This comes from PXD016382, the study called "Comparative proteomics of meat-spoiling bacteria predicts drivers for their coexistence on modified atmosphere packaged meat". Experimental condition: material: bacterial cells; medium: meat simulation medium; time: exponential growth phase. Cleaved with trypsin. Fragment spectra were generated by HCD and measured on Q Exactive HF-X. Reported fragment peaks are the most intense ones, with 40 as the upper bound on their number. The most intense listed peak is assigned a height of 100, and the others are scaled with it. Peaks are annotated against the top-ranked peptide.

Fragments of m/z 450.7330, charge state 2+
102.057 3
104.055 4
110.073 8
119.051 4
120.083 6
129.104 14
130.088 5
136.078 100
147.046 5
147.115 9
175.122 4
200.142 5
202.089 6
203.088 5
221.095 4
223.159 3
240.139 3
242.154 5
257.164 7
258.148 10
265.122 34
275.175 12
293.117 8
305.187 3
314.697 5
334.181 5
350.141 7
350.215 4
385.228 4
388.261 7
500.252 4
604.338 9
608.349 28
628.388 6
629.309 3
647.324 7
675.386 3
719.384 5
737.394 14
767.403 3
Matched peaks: 147.115 is y1; 275.175 is y2; 388.261 is y3; 608.349 is y5; 737.394 is y6; 293.117 is b2; 350.141 is b3; 129.104 is y1-H2O; 130.088 is y1-NH3; 257.164 is y2-H2O; 258.148 is y2-NH3; 719.384 is y6-H2O; 265.122 is a2; 221.095 is internal GY; 242.154 is internal IQ; 334.181 is internal GYI; 102.057 is imm E; 136.078 is imm Y
Candidate sequences: {"YEGYIQK": 0.99}
Chemical formula: C42H61N9O13
Monoisotopic mass: 899.4389 Da
Precursor mass error: +13.9 ppm
Matched intensity: 72%
Backbone bonds with an ion: 6 of 6
Neutral mass: 899.451 Da
Residues whose order the peaks leave open: none